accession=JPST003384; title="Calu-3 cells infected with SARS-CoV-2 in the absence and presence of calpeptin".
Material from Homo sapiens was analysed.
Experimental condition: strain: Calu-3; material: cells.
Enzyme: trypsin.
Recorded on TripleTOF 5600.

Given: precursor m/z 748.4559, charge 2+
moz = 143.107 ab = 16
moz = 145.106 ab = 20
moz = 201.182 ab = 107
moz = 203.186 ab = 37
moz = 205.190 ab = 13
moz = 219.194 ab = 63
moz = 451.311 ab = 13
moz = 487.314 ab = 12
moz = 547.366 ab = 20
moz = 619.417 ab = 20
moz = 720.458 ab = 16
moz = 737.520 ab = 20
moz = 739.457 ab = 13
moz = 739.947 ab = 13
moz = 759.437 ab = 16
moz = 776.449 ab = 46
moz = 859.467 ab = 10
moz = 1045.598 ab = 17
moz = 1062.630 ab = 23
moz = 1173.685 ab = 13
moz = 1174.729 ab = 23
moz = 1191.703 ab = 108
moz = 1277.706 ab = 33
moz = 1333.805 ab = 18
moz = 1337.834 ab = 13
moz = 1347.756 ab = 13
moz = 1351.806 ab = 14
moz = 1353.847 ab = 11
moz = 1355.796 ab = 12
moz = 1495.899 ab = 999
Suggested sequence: (itraq8)-SIRDTPAK(itraq8), probability 90%
Elemental formula: C51[13C]14H114N18[15N]2O19
Precursor error: -0.5 ppm
Matched intensity: 9%
Cleavages seen: 3 of 7
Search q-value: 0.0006
Source protein: Nucleophosmin (NPM1, P06748)
Position in protein: 195-202
Organism: Homo sapiens
Observed mass: 1494.897 Da
Order not fixed by the main ion series: S1-D4, P6-A7
Marked peaks:
451.311 y1
619.417 y3
720.458 y4
776.449 b4
1045.598 b7
487.314 b2-18
759.437 b4-17
739.457 prec-18(2+)
739.947 prec-17(2+)